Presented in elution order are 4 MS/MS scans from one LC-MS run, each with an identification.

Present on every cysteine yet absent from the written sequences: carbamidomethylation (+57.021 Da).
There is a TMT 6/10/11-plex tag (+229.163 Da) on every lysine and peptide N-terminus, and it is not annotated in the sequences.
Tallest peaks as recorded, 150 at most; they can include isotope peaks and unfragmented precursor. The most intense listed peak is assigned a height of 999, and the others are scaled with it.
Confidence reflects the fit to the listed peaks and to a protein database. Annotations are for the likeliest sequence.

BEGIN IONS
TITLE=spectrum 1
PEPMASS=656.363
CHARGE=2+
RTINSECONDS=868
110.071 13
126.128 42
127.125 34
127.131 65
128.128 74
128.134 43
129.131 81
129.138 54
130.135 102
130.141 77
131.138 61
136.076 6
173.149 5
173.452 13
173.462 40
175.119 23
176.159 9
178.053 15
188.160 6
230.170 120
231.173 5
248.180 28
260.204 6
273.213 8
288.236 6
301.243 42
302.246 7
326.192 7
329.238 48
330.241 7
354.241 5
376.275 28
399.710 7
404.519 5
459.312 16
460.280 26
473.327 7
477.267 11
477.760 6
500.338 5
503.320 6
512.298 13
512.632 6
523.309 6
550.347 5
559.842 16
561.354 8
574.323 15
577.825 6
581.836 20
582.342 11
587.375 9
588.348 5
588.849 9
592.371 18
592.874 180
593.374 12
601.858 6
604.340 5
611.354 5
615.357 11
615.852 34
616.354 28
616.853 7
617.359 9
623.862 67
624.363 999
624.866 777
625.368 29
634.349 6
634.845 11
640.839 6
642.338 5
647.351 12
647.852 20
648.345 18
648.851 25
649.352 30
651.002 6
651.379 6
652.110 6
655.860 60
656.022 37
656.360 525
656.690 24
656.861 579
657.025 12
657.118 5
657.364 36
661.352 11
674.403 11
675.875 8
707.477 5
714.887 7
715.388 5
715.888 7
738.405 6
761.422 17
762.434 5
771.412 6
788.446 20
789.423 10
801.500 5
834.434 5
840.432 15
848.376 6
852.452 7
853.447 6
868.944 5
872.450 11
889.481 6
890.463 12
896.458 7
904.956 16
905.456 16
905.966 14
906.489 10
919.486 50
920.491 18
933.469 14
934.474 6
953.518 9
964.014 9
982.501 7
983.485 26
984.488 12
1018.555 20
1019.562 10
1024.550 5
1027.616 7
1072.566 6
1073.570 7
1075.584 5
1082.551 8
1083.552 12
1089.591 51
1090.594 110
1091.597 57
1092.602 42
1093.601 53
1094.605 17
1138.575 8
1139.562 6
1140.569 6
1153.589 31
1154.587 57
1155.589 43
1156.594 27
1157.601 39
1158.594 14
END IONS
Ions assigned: 126.13 [reporter], 127.13 [reporter], 127.13 [reporter], 128.13 [reporter], 128.13 [reporter], 129.13 [reporter], 129.14 [reporter], 130.14 [reporter], 130.14 [reporter], 131.14 [reporter], 230.17 [tag ion], 231.17 [tag ion isotope], 301.24 [a1], 302.25 [a1 isotope], 329.24 [b1], 330.24 [b1 isotope], 376.28 [y1], 459.31 [y2-CH4SO], 460.28 [b2], 523.31 [y2], 574.32 [b3], 587.38 [y3-CH4SO], 624.36 [p-CH4SO^2], 624.87 [p-CH4SO^2 isotope], 625.37 [p-CH4SO^2 2nd isotope], 634.35 [y3-NH3], 647.35 [p-H2O^2], 647.85 [p-NH3^2], 656.36 [p^2], 656.86 [p^2 isotope], 657.36 [p^2 2nd isotope], 661.35 [b4], 674.40 [y4-CH4SO], 738.41 [y4], 788.45 [y5-CH4SO], 834.43 [y5-H2O], 852.45 [y5], 872.45 [b6-CH4SO], 919.49 [y6-CH4SO], 920.49 [y6-CH4SO isotope], 983.49 [y6], 984.49 [y6 isotope]
Call: VMNSQM(ox)K
Match probability: 0.90
Precursor neutral mass: 1310.711 Da

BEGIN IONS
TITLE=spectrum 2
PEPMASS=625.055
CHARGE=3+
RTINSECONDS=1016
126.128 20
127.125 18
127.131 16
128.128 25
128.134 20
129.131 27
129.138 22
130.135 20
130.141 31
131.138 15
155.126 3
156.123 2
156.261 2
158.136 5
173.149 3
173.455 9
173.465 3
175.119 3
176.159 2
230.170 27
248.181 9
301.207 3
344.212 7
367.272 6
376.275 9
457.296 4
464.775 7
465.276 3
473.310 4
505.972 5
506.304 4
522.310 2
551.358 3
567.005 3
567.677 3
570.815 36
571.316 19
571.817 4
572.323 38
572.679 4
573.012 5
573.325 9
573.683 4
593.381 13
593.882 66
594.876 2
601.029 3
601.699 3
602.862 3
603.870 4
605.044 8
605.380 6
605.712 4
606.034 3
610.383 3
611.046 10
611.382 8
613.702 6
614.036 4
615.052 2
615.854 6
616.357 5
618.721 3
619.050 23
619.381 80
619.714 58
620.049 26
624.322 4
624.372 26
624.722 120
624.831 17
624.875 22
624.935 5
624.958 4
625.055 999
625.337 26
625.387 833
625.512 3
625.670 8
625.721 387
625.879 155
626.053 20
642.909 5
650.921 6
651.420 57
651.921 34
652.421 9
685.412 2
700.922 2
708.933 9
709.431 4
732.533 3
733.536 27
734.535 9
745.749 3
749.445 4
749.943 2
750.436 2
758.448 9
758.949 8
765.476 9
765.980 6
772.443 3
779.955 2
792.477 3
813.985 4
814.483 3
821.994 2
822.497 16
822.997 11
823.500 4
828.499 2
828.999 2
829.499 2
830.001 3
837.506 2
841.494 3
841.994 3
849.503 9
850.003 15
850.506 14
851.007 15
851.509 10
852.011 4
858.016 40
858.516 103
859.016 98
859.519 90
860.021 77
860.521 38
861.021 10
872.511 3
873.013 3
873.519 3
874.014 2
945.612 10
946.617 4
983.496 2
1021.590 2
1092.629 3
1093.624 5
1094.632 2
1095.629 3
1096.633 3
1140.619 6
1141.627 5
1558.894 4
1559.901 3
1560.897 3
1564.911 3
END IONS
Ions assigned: 126.13 [reporter], 127.13 [reporter], 127.13 [reporter], 128.13 [reporter], 128.13 [reporter], 129.13 [reporter], 129.14 [reporter], 130.14 [reporter], 130.14 [reporter], 131.14 [reporter], 230.17 [tag ion], 344.21 [b1], 367.27 [y2^2], 376.28 [y1], 457.30 [b2], 464.78 [b6^2], 465.28 [b6^2 isotope], 473.31 [y4^2], 551.36 [y5^2], 570.82 [b8^2], 571.32 [b8^2 isotope], 571.82 [b8^2 2nd isotope], 572.32 [b3], 573.33 [b3 isotope], 594.88 [y6^2], 619.05 [p-H2O^3], 619.38 [p-NH3^3], 619.71 [p-NH3^3 isotope], 620.05 [p-NH3^3 2nd isotope], 625.06 [p^3], 625.39 [p^3 isotope], 625.72 [p^3 2nd isotope], 626.05 [p^3 3rd isotope], 642.91 [y7-NH3^2], 651.42 [y7^2], 651.92 [y7^2 isotope], 652.42 [y7^2 2nd isotope], 685.41 [b4], 708.93 [y8^2], 709.43 [y8^2 isotope], 733.54 [y2], 734.54 [y2 isotope], 749.45 [b9^2], 749.94 [b9^2 isotope], 765.48 [y9^2], 765.98 [y9^2 isotope], 772.44 [b5], 945.61 [y4], 946.62 [y4 isotope], 1140.62 [b8], 1141.63 [b8 isotope]
Call: NLDISRPDKK
Match probability: 0.99
Precursor neutral mass: 1872.143 Da

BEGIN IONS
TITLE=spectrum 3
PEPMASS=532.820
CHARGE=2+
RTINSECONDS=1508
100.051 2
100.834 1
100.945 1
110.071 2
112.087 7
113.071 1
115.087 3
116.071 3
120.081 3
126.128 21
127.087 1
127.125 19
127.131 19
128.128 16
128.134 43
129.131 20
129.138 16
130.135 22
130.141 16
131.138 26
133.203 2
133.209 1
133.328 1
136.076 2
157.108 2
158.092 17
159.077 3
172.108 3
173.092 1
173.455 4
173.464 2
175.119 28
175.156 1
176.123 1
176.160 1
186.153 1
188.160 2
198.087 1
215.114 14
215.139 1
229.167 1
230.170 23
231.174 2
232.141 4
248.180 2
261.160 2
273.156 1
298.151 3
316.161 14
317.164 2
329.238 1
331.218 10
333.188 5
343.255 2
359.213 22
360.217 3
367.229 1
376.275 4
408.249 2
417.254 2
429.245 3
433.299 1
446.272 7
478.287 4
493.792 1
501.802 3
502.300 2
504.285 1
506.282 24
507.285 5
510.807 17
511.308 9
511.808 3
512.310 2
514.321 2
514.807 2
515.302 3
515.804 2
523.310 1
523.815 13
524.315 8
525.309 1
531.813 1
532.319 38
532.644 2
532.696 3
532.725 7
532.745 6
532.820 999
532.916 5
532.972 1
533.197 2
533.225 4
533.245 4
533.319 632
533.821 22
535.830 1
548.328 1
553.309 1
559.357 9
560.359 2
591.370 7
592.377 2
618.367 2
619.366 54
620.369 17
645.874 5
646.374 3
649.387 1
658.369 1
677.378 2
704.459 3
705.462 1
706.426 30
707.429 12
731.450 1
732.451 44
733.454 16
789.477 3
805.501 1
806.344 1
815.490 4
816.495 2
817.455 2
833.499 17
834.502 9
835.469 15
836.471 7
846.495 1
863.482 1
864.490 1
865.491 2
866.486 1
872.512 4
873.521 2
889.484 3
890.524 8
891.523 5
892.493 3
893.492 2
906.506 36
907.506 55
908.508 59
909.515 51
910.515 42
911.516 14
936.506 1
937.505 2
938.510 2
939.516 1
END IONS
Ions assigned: 112.09 [Imm-R-NH3], 120.08 [Imm-F], 126.13 [reporter], 127.13 [reporter], 127.13 [reporter], 128.13 [reporter], 128.13 [reporter], 129.13 [reporter], 129.14 [reporter], 130.14 [reporter], 130.14 [reporter], 131.14 [reporter], 157.11 [y1-H2O], 158.09 [y1-NH3], 159.08 [internal TG], 175.12 [y1], 176.12 [y1 isotope], 215.11 [y2-NH3], 215.14 [internal LT], 230.17 [tag ion], 231.17 [tag ion isotope], 232.14 [y2], 261.16 [internal FL], 316.16 [y3-NH3], 317.16 [y3-NH3 isotope], 331.22 [a1], 333.19 [y3], 359.21 [b1], 360.22 [b1 isotope], 429.25 [y4-NH3], 446.27 [y4], 478.29 [a2], 506.28 [b2], 507.29 [b2 isotope], 523.82 [p-H2O^2], 524.32 [p-H2O^2 isotope], 532.82 [p^2], 559.36 [y5], 560.36 [y5 isotope], 591.37 [a3], 592.38 [a3 isotope], 619.37 [b3], 620.37 [b3 isotope], 704.46 [a4], 705.46 [a4 isotope], 706.43 [y6], 707.43 [y6 isotope], 732.45 [b4], 733.45 [b4 isotope], 805.50 [a5], 815.49 [b5-H2O], 816.50 [b5-H2O isotope], 833.50 [b5], 834.50 [b5 isotope], 872.51 [b6-H2O], 873.52 [b6-H2O isotope], 890.52 [b6], 891.52 [b6 isotope]
Call: EFLLTGR
Match probability: 0.99
Precursor neutral mass: 1063.625 Da

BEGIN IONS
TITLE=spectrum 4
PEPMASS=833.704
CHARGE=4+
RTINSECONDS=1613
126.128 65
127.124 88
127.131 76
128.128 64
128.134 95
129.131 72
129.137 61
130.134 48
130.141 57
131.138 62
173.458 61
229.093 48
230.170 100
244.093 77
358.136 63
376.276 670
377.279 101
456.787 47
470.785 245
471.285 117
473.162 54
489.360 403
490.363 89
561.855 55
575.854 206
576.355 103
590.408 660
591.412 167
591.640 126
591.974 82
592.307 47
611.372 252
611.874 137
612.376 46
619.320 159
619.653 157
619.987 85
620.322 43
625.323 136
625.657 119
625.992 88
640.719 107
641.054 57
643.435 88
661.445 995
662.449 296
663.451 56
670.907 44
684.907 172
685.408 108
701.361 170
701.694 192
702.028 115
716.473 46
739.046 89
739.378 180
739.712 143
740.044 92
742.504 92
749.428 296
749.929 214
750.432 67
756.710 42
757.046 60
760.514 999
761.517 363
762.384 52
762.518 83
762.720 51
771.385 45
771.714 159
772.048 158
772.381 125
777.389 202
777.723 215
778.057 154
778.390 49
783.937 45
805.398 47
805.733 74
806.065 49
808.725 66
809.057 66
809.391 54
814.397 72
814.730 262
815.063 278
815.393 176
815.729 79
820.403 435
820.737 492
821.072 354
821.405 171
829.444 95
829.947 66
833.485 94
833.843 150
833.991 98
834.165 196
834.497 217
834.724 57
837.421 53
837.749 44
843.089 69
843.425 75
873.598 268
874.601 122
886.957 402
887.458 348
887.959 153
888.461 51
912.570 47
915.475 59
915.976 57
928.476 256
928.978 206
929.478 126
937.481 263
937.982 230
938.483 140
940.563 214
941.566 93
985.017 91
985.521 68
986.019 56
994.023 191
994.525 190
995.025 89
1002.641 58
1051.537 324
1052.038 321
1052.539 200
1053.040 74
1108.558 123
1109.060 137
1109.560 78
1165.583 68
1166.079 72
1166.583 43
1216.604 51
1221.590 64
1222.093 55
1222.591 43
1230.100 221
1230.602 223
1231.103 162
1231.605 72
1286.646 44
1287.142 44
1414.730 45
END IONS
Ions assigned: 126.13 [reporter], 127.12 [reporter], 127.13 [reporter], 128.13 [reporter], 128.13 [reporter], 129.13 [reporter], 129.14 [reporter], 130.13 [reporter], 130.14 [reporter], 131.14 [reporter], 229.09 [internal NN], 230.17 [tag ion], 244.09 [internal NE], 358.14 [internal NNE], 376.28 [y1], 377.28 [y1 isotope], 470.79 [b4^2], 471.29 [b4^2 isotope], 473.16 [internal DNNE], 489.36 [y2], 490.36 [y2 isotope], 575.85 [b6^2], 576.36 [b6^2 isotope], 590.41 [y3], 591.41 [y3 isotope], 591.64 [b11^3], 591.97 [b11^3 isotope], 592.31 [b11^3 2nd isotope], 611.37 [b7^2], 611.87 [b7^2 isotope], 612.38 [b7^2 2nd isotope], 625.32 [b12^3], 625.66 [b12^3 isotope], 625.99 [b12^3 2nd isotope], 643.44 [y4-H2O], 661.45 [y4], 662.45 [y4 isotope], 663.45 [y4 2nd isotope], 684.91 [b8^2], 685.41 [b8^2 isotope], 701.36 [b14^3], 701.69 [b14^3 isotope], 702.03 [b14^3 2nd isotope], 716.47 [b2], 739.38 [b15^3], 739.71 [b15^3 isotope], 740.04 [b15^3 2nd isotope], 742.50 [y5-H2O], 749.43 [b9^2], 749.93 [b9^2 isotope], 750.43 [b9^2 2nd isotope], 760.51 [y5], 761.52 [y5 isotope], 762.52 [y5 2nd isotope], 777.39 [b16^3], 777.72 [b16^3 isotope], 778.06 [b16^3 2nd isotope], 778.39 [b16^3 3rd isotope], 820.40 [b17^3], 820.74 [b17^3 isotope], 821.07 [b17^3 2nd isotope], 821.41 [b17^3 3rd isotope], 829.44 [b10^2], 829.95 [b10^2 isotope], 873.60 [y6], 874.60 [y6 isotope], 886.96 [b11^2], 887.46 [b11^2 isotope], 887.96 [b11^2 2nd isotope], 888.46 [b11^2 3rd isotope], 912.57 [a4], 928.48 [b12-H2O^2], 928.98 [b12-H2O^2 isotope], 929.48 [b12-H2O^2 2nd isotope], 937.48 [b12^2], 937.98 [b12^2 isotope], 938.48 [b12^2 2nd isotope], 940.56 [b4], 941.57 [b4 isotope], 985.02 [b13-H2O^2], 985.52 [b13-H2O^2 isotope], 986.02 [b13-H2O^2 2nd isotope], 994.02 [b13^2], 994.53 [b13^2 isotope], 995.03 [b13^2 2nd isotope], 1002.64 [y7], 1051.54 [b14^2], 1052.04 [b14^2 isotope], 1052.54 [b14^2 2nd isotope], 1053.04 [b14^2 3rd isotope], 1108.56 [b15^2], 1109.06 [b15^2 isotope], 1109.56 [b15^2 2nd isotope], 1165.58 [b16^2], 1166.08 [b16^2 isotope], 1166.58 [b16^2 2nd isotope], 1221.59 [b17-NH3^2], 1222.09 [b17-NH3^2 isotope], 1222.59 [b17-NH3^2 2nd isotope], 1230.10 [b17^2], 1230.60 [b17^2 isotope], 1231.10 [b17^2 2nd isotope], 1231.61 [b17^2 3rd isotope], 1286.65 [b18^2], 1287.14 [b18^2 isotope]
Call: KESHPLAFECDTLDNNEIVATIK
Match probability: 0.99
Precursor neutral mass: 3330.787 Da

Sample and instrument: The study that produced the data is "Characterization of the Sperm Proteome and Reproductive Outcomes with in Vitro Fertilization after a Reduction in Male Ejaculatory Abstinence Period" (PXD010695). The sample is from Homo sapiens. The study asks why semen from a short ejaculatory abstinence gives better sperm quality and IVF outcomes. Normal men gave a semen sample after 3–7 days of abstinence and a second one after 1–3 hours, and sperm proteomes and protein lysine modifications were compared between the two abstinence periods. Conditions of this sample: material: sperm from semen; clinical group: normal. Enzyme used for proteolysis: trypsin. Spectra were acquired by HCD fragmentation; the instrument was Orbitrap Fusion.